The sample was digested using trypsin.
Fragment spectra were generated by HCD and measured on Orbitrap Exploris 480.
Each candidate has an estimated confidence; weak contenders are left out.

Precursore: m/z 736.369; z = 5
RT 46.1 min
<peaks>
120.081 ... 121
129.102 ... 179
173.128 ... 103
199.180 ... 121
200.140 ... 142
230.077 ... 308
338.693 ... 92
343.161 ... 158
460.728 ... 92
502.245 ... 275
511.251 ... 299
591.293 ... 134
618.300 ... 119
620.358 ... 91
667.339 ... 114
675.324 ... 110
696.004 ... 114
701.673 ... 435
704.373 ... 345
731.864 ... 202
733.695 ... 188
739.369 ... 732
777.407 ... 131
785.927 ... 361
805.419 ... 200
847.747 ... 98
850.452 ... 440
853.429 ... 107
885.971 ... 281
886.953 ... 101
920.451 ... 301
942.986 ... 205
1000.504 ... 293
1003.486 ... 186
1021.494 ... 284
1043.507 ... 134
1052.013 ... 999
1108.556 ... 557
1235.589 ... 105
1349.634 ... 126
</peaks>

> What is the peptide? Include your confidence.
1) TARDFLTDTVDNIICDNAETTEHMRAIAGKISR	0.99

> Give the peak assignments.
- 620.358: y11^2
- 785.927: y14^2
- 850.452: y15^2
- 885.971: y16^2
- 942.986: y17^2
- 1000.504: y18^2
- 667.339: y18^3
- 1052.013: y19^2
- 701.673: y19^3
- 1108.556: y20^2
- 739.369: y20^3
- 853.429: y23^3
- 591.293: b5
- 704.373: b6
- 805.419: b7
- 920.451: b8
- 460.728: b8^2
- 1021.494: b9
- 511.251: b9^2
- 1235.589: b11
- 618.300: b11^2
- 1349.634: b12
- 675.324: b12^2
- 731.864: b13^2
- 777.407: y14-NH3^2
- 1043.507: y19-NH3^2
- 1003.486: b9-H2O
- 502.245: b9-H2O^2
- 230.077: int(DN)
- 343.161: int(DNI)
- 120.081: immonium F

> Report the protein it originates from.
Ribonuclease G (Amuc_0541, B2UP09), residues 231 to 263.

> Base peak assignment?
Peak at m/z 1052.013, assigned y19^2: the last 19 residues (CDNAETTEHMRAIAGKISR), charge 2+.

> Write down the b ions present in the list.
b5, b6, b7, b8, b9, b11, b12 and b13.

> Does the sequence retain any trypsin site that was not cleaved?
The count is 3, after R3, R25 and K30.